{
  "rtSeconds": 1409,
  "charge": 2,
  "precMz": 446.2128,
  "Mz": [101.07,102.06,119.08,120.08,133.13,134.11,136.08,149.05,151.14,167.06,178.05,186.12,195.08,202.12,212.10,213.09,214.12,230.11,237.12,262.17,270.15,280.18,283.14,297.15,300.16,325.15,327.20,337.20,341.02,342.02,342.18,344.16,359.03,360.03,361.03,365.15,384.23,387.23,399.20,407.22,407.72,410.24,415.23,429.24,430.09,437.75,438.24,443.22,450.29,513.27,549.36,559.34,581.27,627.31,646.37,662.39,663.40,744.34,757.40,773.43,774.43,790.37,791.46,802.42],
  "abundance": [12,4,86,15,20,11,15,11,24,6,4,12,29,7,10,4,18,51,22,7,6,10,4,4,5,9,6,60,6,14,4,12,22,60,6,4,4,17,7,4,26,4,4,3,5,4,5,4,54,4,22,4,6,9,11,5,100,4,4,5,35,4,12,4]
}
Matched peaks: 270.15: y_2; 627.31: y_5; 790.37: y_6; 237.12: a_2; 102.06: immonium E; 136.08: immonium Y
Top hit: TYEDIDK[Label:13C(6)15N(2)] (25%); something else (75%)
Neutral mass: 890.411 Da

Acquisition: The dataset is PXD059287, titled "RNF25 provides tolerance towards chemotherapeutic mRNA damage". Sample from Homo sapiens. Sample details: strain: HAP1; material: cells; dose: 5 µM; time: 4 hours; extract: diGly (ubiquitin remnant) peptide enrichment. Digestion: trypsin. Fragmentation: HCD; instrument: Q Exactive Plus.